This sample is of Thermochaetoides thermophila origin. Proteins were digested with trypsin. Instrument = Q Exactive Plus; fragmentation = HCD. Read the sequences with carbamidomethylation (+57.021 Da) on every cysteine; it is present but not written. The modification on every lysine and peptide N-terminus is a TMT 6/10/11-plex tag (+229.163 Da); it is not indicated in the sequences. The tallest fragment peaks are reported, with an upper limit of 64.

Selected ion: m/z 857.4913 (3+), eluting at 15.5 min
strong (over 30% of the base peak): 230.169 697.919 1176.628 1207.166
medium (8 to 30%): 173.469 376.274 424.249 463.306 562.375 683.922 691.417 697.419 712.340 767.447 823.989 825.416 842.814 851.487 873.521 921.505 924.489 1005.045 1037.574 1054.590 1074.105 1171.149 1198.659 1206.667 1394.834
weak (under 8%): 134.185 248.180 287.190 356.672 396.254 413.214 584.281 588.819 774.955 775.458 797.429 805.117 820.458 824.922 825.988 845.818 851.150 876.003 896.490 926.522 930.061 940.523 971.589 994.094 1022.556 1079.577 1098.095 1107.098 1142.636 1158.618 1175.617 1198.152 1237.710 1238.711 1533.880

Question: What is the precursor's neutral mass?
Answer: Taking the proton mass 1.00728 off the m/z and then multiplying by 3 gives 2569.452 Da.

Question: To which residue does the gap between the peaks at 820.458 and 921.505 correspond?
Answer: The step is 101.047; threonine (T) has residue mass 101.048 and matches it.

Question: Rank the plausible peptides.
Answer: GHCQLVLKPGTTEEVSK
Reliability: confident

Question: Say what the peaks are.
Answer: 697.919: b_8++ | 1176.628: y_9 | 230.169: intact tag | 851.487: precursor-H2O+++ | 924.489: b_6 | 1037.574: b_7 | 825.416: b_5 | 767.447: y_10++ | 463.306: y_2 | 823.989: y_11++ | 712.340: b_4 | 424.249: b_2 | 1005.045: b_14++ | 691.417: y_4 | 1394.834: b_8 | 562.375: y_3 | 873.521: y_12++ | 921.505: y_6 | 1074.105: y_15++ | 376.274: y_1 | 1079.577: y_8 | 820.458: y_5 | 584.281: b_3 | 940.523: b_13++ | 930.061: y_13++ | 994.094: y_14++ | 588.819: y_9++ | 1158.618: y_9-H2O | 876.003: b_12++ | 287.190: b_1 | 356.672: b_4++ | 1022.556: y_7 | 1142.636: y_16++ | 396.254: a_2 | 797.429: a_5 | 413.214: b_5++ | 1098.095: b_16++ | 775.458: b_10++ isotope | 896.490: a_6 | 774.955: b_10++ | 1533.880: y_10